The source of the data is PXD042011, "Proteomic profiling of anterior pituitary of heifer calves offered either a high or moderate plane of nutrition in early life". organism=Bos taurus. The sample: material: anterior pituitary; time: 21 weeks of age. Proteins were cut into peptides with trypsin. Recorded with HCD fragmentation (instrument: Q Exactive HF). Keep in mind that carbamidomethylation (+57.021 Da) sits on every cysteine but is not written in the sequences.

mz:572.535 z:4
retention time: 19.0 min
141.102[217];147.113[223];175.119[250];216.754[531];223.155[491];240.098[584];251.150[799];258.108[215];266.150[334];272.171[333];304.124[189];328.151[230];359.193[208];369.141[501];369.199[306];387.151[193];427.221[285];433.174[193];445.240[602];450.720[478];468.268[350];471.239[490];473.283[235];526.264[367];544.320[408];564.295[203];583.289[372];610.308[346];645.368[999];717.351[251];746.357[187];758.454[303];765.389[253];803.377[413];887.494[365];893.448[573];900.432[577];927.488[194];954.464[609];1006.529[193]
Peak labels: 175.119 (y1) | 369.199 (y3) | 468.268 (y4) | 583.289 (y5) | 746.357 (y6) | 803.377 (y7) | 900.432 (y8) | 450.720 (y8++) | 954.464 (b8) | 526.264 (b9++) | 610.308 (b11++) | 266.150 (internal PPA) | 433.174 (internal PGYD)
Candidate sequences:
1. TSTLRHEEPPAPAPGYDVHGR, 99%
PTMs: none; Chemical formula: C99H151N31O32; Theoretical neutral mass: 2286.1141 Da; Backbone bonds with an ion: 10 of 20; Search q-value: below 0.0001; Organism: Bos taurus; Order not shown by the fragments: T1-E8, P10-A11, P12-A13, H19-G20